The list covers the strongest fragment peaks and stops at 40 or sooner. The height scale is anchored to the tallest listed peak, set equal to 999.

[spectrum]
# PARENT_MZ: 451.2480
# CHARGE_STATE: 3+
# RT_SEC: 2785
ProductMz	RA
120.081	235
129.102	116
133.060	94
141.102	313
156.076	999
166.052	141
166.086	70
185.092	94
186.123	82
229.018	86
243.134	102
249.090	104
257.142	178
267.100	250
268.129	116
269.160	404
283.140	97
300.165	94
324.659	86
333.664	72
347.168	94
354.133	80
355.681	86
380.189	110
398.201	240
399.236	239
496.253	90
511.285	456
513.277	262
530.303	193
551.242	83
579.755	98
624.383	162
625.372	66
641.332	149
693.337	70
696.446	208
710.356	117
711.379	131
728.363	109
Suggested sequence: [Carbamidomethyl]-KNVNQSLLELH
Match probability: 80%
Could also be: K[Carbamidomethyl]NVNQSLLELH, 5%
Ions assigned for the leading candidate: 156.08 y1+; 269.16 y2+; 398.20 y3+; 511.29 y4+; 186.12 b1+; 300.17 b2+; 399.24 b3+; 513.28 b4+; 257.14 b4++; 641.33 b5+; 728.36 b6+; 380.19 y3-H2O+; 283.14 b2-NH3+; 496.25 b4-NH3+; 710.36 b6-H2O+; 355.68 b6-H2O++; 243.13 int. LE

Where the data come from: The material is from Homo sapiens. Sample details: material: frontal cortex; clinical group: Alzheimer's disease. Proteolytic enzyme: Lys-N. The measurements used Orbitrap Eclipse as the mass spectrometer and HCD for fragmentation.